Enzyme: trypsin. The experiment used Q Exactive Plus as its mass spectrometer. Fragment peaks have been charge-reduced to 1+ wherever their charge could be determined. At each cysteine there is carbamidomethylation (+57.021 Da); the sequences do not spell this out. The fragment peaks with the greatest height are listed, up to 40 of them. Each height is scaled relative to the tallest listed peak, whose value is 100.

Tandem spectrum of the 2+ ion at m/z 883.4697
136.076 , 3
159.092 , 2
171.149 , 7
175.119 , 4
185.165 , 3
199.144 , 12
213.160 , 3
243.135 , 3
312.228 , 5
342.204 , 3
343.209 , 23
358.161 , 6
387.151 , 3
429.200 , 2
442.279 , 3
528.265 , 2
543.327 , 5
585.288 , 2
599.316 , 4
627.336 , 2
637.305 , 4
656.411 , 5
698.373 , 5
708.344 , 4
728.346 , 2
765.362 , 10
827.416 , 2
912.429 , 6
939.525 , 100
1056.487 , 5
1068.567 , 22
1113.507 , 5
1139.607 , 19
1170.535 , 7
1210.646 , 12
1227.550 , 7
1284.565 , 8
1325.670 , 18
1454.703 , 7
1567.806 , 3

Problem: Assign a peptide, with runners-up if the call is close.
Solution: VVLEDAAEPGEITVPAR, probability 0.99

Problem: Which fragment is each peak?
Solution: a2+ = 171.149, y1+ = 175.119, VL-CO internal = 185.165, b2+ = 199.144, VL internal = 213.160, LE internal = 243.135, b3+ = 312.228, VLE internal = 342.204, y3+ = 343.209, LED internal = 358.161, EDAA internal = 387.151, LEDA internal = 429.200, y4+ = 442.279, y5+ = 543.327, b6+ = 627.336, y6+ = 656.411, b7+ = 698.373, b8+ = 827.416, y9+ = 939.525, y10+ = 1068.567, y11+ = 1139.607, y12+ = 1210.646, y13+ = 1325.670, y14+ = 1454.703, y15+ = 1567.806